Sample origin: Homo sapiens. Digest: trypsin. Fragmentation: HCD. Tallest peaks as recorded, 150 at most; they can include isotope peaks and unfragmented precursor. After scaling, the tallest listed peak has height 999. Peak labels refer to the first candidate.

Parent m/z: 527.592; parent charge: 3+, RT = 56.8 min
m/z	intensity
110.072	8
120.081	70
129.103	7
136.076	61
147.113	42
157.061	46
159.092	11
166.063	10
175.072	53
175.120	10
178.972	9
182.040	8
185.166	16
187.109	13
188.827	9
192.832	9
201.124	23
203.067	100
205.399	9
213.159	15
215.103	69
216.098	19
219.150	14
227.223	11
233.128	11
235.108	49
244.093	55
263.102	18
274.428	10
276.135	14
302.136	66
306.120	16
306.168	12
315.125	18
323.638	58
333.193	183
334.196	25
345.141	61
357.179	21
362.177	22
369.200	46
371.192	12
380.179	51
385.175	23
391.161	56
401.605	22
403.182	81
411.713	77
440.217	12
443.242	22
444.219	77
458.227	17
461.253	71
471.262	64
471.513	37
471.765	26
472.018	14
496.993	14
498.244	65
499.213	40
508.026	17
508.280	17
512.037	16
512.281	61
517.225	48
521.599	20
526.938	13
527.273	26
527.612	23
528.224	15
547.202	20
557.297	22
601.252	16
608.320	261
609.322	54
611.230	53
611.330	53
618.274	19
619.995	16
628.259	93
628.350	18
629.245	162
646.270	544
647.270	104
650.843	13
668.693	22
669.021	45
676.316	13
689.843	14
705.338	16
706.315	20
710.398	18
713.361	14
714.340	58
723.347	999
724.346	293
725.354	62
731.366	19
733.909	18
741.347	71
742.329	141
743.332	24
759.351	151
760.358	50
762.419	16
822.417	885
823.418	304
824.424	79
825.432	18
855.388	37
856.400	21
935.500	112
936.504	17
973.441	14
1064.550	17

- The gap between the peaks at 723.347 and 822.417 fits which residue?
  The residue matching the gap of 99.070 is valine (V), residue mass 99.068.

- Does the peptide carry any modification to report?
  Yes, the peptide is modified: deamidation on Q6.

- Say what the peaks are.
  147.113: y1 +K, 333.193: y2 +W, 461.253: y3 +Q, 608.320: y4 +F, 723.347: y5 +D, 362.177: y5++, 822.417: y6 +V, 411.713: y6++, 935.500: y7 +L, 1064.550: y8 +Q[Deamidated], 203.067: b2 +SD, 302.136: b3 +V, 403.182: b4 +T, 517.225: b5 +N, 646.270: b6 +Q[Deamidated], 759.351: b7 +L, 973.441: b9 +VD, 129.103: y1-H2O, 443.242: y3-H2O, 444.219: y3-NH3, 705.338: y5-H2O, 706.315: y5-NH3, 385.175: b4-H2O, 499.213: b5-H2O, 628.259: b6-H2O, 629.245: b6-NH3, 741.347: b7-H2O, 742.329: b7-NH3, 175.072: a2, 618.274: a6, 185.166: int LV-CO, 187.109: int DV-CO, 201.124: int VT, 213.159: int LV, 215.103: int DV, 216.098: int TN, 235.108: int DF-CO, 244.093: int NQ[Deamidated], 263.102: int DF, 276.135: int FQ, 345.141: int TNQ[Deamidated], 357.179: int NQ[Deamidated]L, 391.161: int DFQ, 458.227: int TNQ[Deamidated]L, 120.081: imm(F), 159.092: imm(W), 334.196: y2 M+1, 609.322: y4 M+1, 647.270: b6 M+1, 724.346: y5 M+1, 725.354: y5 M+2, 743.332: b7-NH3 M+1, 760.358: b7 M+1, 823.418: y6 M+1, 824.424: y6 M+2, 825.432: y6 M+3, 936.504: y7 M+1

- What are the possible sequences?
  SDVTNQ[Deamidated]LVDFQWK, 0.98

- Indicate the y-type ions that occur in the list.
  y1, y2, y3, y4, y5, y6, y7 and y8.

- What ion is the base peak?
  Assignment for m/z 723.347: y5, i.e. the last 5 residues (DFQWK), charge 1+.

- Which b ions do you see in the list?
  b2, b3, b4, b5, b6, b7 and b9.